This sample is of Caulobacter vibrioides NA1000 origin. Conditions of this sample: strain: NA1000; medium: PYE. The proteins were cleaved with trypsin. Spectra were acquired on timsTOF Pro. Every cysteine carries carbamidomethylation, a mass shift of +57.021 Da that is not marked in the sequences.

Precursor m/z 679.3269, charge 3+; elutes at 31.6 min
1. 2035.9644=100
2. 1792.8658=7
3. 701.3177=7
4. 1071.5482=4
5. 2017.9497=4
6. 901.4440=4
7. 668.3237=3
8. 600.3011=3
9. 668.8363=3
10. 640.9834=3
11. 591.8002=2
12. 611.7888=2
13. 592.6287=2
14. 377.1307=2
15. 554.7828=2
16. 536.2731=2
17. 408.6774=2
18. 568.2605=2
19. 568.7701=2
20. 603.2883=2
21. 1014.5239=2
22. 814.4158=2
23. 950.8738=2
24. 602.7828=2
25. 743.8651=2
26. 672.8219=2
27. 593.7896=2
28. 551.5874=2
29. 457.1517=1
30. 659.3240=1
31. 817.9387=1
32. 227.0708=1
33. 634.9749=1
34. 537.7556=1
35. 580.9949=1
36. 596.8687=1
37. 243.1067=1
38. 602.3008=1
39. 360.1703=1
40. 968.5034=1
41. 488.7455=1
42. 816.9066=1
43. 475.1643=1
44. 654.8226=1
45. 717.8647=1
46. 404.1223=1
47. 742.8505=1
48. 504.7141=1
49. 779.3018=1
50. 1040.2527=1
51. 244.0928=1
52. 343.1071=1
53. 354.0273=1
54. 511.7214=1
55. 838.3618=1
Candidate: DQCAKPHQGLSLFYTDR (secure)
Elemental formula: C88H134N26O28S | Monoisotopic mass: 2034.9582 Da | Error: +0.3 ppm | Explained intensity: 78% | Bonds covered: 11 of 16 | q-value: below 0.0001 | Source protein: Acyl-CoA dehydrogenase (CCNA_02413, A0A0H3CC12) | Location: 178-194 | Species: Caulobacter vibrioides | Neutral mass: 2034.959 Da | Residues the ladder does not order: K5-P6, F13-R17
Peak identities:
1. 2035.9644=100 (prec)
2. 1792.8658=7 (y15)
3. 701.3177=7 (y5)
4. 1071.5482=4 (y9)
5. 2017.9497=4 (?)
6. 901.4440=4 (y7)
7. 668.3237=3 (b12++)
8. 600.3011=3 (y10++)
9. 668.8363=3 (y11++)
10. 640.9834=3 (y16+++)
11. 591.8002=2 (y10-NH3++)
12. 611.7888=2 (b11++)
13. 592.6287=2 (?)
14. 377.1307=2 (?)
15. 554.7828=2 (?)
16. 536.2731=2 (y9++)
17. 408.6774=2 (?)
18. 568.2605=2 (b10++)
19. 568.7701=2 (?)
20. 603.2883=2 (b11-H2O++ 13C)
21. 1014.5239=2 (y8)
22. 814.4158=2 (y6)
23. 950.8738=2 (?)
24. 602.7828=2 (b11-H2O++)
25. 743.8651=2 (?)
26. 672.8219=2 (?)
27. 593.7896=2 (?)
28. 551.5874=2 (?)
29. 457.1517=1 (b4-H2O)
30. 659.3240=1 (b12-H2O++)
31. 817.9387=1 (?)
32. 227.0708=1 (?)
33. 634.9749=1 (?)
34. 537.7556=1 (?)
35. 580.9949=1 (?)
36. 596.8687=1 (?)
37. 243.1067=1 (?)
38. 602.3008=1 (?)
39. 360.1703=1 (internal CAK)
40. 968.5034=1 (?)
41. 488.7455=1 (?)
42. 816.9066=1 (?)
43. 475.1643=1 (b4)
44. 654.8226=1 (?)
45. 717.8647=1 (?)
46. 404.1223=1 (b3)
47. 742.8505=1 (?)
48. 504.7141=1 (?)
49. 779.3018=1 (?)
50. 1040.2527=1 (?)
51. 244.0928=1 (b2)
52. 343.1071=1 (?)
53. 354.0273=1 (?)
54. 511.7214=1 (b9++)
55. 838.3618=1 (?)